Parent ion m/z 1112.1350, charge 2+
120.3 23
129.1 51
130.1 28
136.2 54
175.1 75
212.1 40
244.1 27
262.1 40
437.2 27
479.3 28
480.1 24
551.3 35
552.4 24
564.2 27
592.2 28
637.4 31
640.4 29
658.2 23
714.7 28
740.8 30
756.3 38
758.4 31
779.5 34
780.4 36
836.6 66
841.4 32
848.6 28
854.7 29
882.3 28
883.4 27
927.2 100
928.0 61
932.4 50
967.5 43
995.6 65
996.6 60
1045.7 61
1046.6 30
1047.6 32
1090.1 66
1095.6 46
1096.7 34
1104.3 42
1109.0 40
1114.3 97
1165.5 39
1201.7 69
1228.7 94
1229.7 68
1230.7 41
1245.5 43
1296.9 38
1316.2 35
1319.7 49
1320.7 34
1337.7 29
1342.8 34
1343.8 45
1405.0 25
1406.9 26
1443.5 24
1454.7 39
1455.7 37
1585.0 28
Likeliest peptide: LQELRELIPNIPFQMLLR [90%]
Calculated mass: 2222.2609 Da
Error: -2.5 ppm
Share of listed intensity explained: 24%
Bonds covered: 7 of 17
Order taken from the database: L1-E3, L4-R5, P9-I11, P12-L17
Assigned peaks: 120.3 is imm. F, 175.1 is y1, 640.4 is b5, 882.3 is b7, 927.2 is y15²⁺, 995.6 is b8, 1228.7 is y10, 1229.7 is y10 isotope, 1319.7 is b11, 1320.7 is b11 isotope, 1454.7 is y12, 1455.7 is y12 isotope

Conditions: The sample comes from Xenopus laevis. Enzyme used for proteolysis: trypsin. Instrument and fragmentation method: Orbitrap Fusion, HCD. Expect fragment mass errors of up to 0.5 m/z.